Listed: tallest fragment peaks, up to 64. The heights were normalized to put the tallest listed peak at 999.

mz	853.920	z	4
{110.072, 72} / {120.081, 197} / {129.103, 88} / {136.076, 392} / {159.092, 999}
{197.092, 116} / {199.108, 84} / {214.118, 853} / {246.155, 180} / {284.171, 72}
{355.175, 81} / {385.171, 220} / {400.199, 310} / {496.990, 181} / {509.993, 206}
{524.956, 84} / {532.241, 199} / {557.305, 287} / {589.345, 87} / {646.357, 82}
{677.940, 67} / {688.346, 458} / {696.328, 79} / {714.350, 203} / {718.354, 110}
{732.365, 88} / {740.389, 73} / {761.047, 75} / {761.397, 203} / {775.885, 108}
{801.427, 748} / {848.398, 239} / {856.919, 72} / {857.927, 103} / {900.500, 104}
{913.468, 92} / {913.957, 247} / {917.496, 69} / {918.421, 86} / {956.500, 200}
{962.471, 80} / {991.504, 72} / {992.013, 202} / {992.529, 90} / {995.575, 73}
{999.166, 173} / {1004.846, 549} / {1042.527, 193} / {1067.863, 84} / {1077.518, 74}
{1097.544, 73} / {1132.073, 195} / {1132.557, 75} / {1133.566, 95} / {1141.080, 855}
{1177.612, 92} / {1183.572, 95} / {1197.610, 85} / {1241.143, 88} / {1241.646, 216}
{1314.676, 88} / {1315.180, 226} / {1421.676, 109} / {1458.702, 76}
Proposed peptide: VNWPGTEFSLPTTGVLYKEDNYVIMTTAHK via the M+1 peak
Estimated probability: 90%
Matched intensity: 70%; Protein match: Endoplasmic reticulum lectin 1 (ERLEC1, Q96DZ1); Protein positions: 45-74; Taxon: Homo sapiens; Neutral mass: 3411.651 Da (M+1 peak); Order not shown by the fragments: V1-N2, P4-E7, P11-T13, G14-V15, Y17-K18, E19-D20, N21-Y22, T26-A28, H29-K30
Labelled peaks: 159.09 -> immonium W, 1141.08 -> y20++, 214.12 -> b2, 801.43 -> y7, 1004.85 -> y27+++, 688.35 -> y6, 136.08 -> immonium Y, 400.20 -> b3, 557.31 -> y5, 848.40 -> y14-NH3++, 1315.18 -> y23++ isotope, 385.17 -> internal PGTE, 1241.65 -> y22++ isotope, 992.01 -> y17++ isotope, 532.24 -> internal PGTEF, 120.08 -> immonium F, 1132.07 -> y20-H2O++, 197.09 -> b2-NH3, 1421.68 -> y12, 900.50 -> y8, 1177.61 -> y10, 913.47 -> y15++, 1314.68 -> y23++, 129.10 -> y1-H2O, 1241.14 -> y22++, 1197.61 -> y21++, 199.11 -> internal PT, 1132.56 -> y20-NH3++, 761.05 -> y20+++, 991.50 -> y17++, 284.17 -> y2, 856.92 -> y14++, 110.07 -> immonium H

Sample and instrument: The sample was taken from Homo sapiens. Protein digestion was performed with trypsin. Fragmentation used: HCD.